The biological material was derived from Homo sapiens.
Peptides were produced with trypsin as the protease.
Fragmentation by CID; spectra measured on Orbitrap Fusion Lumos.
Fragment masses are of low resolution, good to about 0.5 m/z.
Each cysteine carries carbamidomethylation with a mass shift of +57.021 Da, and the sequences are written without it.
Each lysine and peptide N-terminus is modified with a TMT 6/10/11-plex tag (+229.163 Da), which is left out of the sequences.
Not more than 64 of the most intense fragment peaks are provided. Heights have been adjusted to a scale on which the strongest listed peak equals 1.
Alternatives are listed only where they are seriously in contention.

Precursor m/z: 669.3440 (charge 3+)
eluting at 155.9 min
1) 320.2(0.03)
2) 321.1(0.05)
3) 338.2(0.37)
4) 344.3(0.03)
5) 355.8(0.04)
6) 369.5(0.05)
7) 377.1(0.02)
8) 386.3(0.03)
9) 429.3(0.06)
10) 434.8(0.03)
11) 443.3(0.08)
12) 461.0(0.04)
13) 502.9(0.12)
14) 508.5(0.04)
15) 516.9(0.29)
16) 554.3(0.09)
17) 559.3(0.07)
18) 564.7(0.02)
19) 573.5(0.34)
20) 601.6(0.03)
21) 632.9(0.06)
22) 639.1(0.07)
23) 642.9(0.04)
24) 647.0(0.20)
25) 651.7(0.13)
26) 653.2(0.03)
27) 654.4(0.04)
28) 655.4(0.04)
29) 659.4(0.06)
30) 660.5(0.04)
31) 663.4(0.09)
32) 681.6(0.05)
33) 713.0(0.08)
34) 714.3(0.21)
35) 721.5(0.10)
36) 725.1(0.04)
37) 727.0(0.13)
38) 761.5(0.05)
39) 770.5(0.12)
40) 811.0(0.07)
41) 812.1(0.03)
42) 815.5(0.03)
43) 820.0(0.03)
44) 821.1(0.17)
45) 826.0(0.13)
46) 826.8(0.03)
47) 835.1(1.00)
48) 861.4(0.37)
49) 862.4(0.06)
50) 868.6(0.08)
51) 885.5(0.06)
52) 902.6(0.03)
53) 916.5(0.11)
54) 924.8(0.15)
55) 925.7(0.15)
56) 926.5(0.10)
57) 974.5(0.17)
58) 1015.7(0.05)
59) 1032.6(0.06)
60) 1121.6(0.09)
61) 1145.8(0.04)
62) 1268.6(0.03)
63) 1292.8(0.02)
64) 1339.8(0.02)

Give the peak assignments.
320.2 y2-H2O | 338.2 y2 | 386.3 b1 | 443.3 b6(2+) | 516.9 b7(2+) | 554.3 y4 | 573.5 b8(2+) | 647.0 b9(2+) | 663.4 prec-H2O(3+) | 714.3 y5 | 721.5 b5-NH3 | 727.0 b10(2+) | 761.5 b11-H2O(2+) | 770.5 b11(2+) | 811.0 y13(2+) | 826.0 b12-H2O(2+) | 835.1 b12(2+) | 861.4 y6 | 862.4 y6+i | 868.6 b6-NH3 | 885.5 b6 | 916.5 b13(2+) | 974.5 y7 | 1032.6 b7 | 1121.6 y8 | 1145.8 b8 | 1268.6 y9 | 1292.8 b9 | 1339.8 y10

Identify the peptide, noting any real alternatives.
RPPSAFFLFCSEYR - 0.99

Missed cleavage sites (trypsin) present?
Zero missed sites.

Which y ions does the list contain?
y2, y4, y5, y6, y7, y8, y9, y10 and y13.

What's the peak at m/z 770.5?
The ion b11(2+) gives the peak at m/z 770.5; it corresponds to the first 11 residues (RPPSAFFLFCS), charge 2+.